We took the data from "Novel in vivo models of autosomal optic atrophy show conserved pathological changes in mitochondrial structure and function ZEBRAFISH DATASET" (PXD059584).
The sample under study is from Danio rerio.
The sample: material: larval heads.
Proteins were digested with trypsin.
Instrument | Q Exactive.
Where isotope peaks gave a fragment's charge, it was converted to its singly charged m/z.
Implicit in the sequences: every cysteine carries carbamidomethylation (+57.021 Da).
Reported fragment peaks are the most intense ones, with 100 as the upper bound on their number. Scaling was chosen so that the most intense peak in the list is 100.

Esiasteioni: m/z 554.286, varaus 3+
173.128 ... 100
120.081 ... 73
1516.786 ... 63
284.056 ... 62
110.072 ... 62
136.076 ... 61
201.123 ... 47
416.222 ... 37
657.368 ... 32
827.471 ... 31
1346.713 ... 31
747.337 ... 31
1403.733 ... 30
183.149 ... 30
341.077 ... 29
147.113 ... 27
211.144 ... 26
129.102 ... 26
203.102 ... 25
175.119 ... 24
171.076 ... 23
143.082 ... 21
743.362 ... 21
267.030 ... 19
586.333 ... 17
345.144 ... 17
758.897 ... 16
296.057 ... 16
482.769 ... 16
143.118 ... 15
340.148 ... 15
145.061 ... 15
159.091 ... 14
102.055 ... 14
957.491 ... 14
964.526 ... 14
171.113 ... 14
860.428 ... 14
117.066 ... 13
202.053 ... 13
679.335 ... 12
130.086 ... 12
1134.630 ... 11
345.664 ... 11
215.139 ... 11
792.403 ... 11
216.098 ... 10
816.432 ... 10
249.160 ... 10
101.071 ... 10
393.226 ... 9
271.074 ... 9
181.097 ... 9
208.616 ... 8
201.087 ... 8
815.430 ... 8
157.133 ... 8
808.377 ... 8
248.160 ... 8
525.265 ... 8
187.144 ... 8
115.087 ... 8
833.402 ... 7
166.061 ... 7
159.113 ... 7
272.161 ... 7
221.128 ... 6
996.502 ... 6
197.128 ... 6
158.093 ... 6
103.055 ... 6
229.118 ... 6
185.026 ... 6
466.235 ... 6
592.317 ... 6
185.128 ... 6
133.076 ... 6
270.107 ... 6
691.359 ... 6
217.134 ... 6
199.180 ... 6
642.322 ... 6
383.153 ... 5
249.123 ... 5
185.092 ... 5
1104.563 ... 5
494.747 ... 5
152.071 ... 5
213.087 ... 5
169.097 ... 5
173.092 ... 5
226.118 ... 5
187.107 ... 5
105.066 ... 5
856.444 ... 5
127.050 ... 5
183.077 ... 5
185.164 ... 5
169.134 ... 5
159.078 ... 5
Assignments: {"y1": 175.119, "y4": 416.222, "y4²⁺": 208.616, "y6": 586.333, "y7": 657.368, "y9": 827.471, "y10": 964.526, "y10²⁺": 482.769, "y12": 1134.630, "y14": 1346.713, "y15": 1403.733, "y16": 1516.786, "y16²⁺": 758.897, "b2": 145.061, "y1-NH3": 158.093, "b2-H2O": 127.050, "a2": 117.066, "int GPD": 270.107, "int P[Oxidation]GPD": 383.153, "Imm-H": 110.072}
First choice: GSP[Oxidation]GPDGIHGLAGLP[Oxidation]GAR
Estimated probability: 0.70